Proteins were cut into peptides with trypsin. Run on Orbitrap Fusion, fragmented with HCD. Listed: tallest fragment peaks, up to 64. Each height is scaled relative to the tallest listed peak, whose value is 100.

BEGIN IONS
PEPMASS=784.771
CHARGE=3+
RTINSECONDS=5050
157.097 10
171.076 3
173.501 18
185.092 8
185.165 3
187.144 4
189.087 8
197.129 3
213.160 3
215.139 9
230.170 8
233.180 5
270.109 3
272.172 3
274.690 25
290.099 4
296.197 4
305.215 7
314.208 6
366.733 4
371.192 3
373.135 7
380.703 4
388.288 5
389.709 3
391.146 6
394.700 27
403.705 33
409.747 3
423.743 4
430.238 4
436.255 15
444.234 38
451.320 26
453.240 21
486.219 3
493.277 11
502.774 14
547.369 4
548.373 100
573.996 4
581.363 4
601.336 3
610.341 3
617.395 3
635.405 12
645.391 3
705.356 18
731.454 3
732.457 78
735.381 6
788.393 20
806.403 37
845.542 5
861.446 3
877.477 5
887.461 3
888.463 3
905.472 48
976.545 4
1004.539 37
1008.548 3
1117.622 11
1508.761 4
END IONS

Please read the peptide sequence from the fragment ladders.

At charge 3+, a precursor m/z of 784.771 gives a neutral mass of 2351.291 Da.

y series (read from the C-terminus; start 19.018, water plus a proton):
y1 451.320: +432.302 = K(+304.21)
y2 548.373: +97.053 = P
y3 635.405: +87.032 = S
y4 732.457: +97.052 = P
y5 845.542: +113.085 = L/I
The last y ion falls 1506.76 short of MH+, which corresponds to an unassigned stretch

b ladder (N-terminus first), start = proton (1.007):
b1 436.255: +435.248 = M with the terminal +304.21
b2 493.277: +57.022 = G
b4 705.356: +212.079 = a gap that fits D + P (order open)
b5 806.403: +101.047 = T
b6 905.472: +99.069 = V
b7 1004.539: +99.067 = V
b8 1117.622: +113.083 = L/I

From b 1117.622, y 845.542 and the neutral mass: 390.14 = an unassigned stretch

Partial sequence: [TMTpro]-MG<212.079>TVVL<390.14>LPSPK[TMTpro]. Read L as L or I.

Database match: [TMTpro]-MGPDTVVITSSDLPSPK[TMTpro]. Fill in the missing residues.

PD accounts for the 212.079 gap (calc. 212.080).
TSSD accounts for the 390.14 gap (calc. 390.139).
Total: 2351.290 Da calculated, 2351.291 Da from the precursor.

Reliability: confident, 99%
Assigned peaks: int(PS-CO) = 157.097, int(TS-H2O) = 171.076, int(PS) = 185.092, int(VI-CO) = 185.165, int(IT-CO) = 187.144, int(TS) = 189.087, int(IT-H2O) = 197.129, int(VI) = 213.160, int(IT) = 215.139, int(GPD) = 270.109, y2++ = 274.690, int(SSD) = 290.099, int(VIT-H2O) = 296.197, intact tag = 305.215, int(VIT) = 314.208, y4++ = 366.733, int(TSSD) = 391.146, b1 = 436.255, y1 = 451.320, b2 = 493.277, y2 = 548.373, y3-H2O = 617.395, y3 = 635.405, b4 = 705.356, y4 = 732.457, b5-H2O = 788.393, b5 = 806.403, y5 = 845.542, a6 = 877.477, b6-H2O = 887.461, b6 = 905.472, a7 = 976.545, b7 = 1004.539, b8 = 1117.622